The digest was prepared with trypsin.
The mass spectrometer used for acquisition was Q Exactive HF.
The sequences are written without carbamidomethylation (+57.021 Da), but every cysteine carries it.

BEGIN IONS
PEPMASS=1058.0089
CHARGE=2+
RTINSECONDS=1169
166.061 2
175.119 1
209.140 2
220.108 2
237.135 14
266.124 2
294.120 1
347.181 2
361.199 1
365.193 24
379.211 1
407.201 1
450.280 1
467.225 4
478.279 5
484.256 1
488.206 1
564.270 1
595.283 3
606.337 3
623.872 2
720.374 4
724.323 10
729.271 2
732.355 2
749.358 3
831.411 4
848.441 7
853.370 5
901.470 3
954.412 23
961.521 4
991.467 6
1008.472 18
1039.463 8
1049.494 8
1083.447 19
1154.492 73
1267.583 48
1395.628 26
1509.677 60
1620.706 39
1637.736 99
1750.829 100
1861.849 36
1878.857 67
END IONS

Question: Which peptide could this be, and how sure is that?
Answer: VHQIQNQLAETEQEYER - confident

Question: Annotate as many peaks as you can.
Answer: [(175.119, "y1"), (209.140, "a2"), (237.135, "b2"), (266.124, "int(HQ)"), (347.181, "b3-H2O"), (365.193, "b3"), (379.211, "int(HQI)"), (450.280, "a4"), (467.225, "y3"), (478.279, "b4"), (606.337, "b5"), (720.374, "b6"), (724.323, "y5"), (831.411, "b7-NH3"), (848.441, "b7"), (853.370, "y6"), (954.412, "y7"), (961.521, "b8"), (1008.472, "y16^2"), (1049.494, "precursor-NH3^2"), (1083.447, "y8"), (1154.492, "y9"), (1267.583, "y10"), (1395.628, "y11"), (1509.677, "y12"), (1620.706, "y13-NH3"), (1637.736, "y13"), (1750.829, "y14"), (1861.849, "y15-NH3"), (1878.857, "y15")]

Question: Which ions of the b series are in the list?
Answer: b2, b3, b4, b5, b6, b7 and b8.